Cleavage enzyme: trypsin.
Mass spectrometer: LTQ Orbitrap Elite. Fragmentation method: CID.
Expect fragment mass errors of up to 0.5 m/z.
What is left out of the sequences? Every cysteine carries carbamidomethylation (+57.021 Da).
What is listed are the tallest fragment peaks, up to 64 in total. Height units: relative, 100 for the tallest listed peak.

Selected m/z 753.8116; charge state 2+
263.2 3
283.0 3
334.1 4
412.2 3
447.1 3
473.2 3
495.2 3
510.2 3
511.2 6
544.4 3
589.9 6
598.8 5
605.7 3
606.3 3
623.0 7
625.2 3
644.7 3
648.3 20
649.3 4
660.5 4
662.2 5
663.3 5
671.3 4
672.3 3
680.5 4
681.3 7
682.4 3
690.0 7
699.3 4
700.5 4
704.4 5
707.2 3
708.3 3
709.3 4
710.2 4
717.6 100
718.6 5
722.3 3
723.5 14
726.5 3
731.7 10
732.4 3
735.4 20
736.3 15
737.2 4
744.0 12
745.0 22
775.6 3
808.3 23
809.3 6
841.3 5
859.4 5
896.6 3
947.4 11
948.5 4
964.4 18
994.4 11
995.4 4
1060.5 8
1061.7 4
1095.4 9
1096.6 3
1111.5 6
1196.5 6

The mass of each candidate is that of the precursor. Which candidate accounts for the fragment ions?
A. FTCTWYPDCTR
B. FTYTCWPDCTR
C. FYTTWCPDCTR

Option C. The counts of b and y ions that match are 4 for A, 6 for B and 10 for C.

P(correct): 99%
Fragment ions: {"648.3": "y5", "808.3": "y6", "994.4": "y7", "1095.4": "y8", "1196.5": "y9", "598.8": "y9 2+", "412.2": "b3", "699.3": "b5", "859.4": "b6", "495.2": "b4-H2O", "681.3": "b5-H2O", "841.3": "b6-H2O", "745.0": "precursor-H2O 2+", "649.3": "y5 isotope", "682.4": "b5-H2O isotope", "809.3": "y6 isotope", "995.4": "y7 isotope", "1096.6": "y8 isotope"}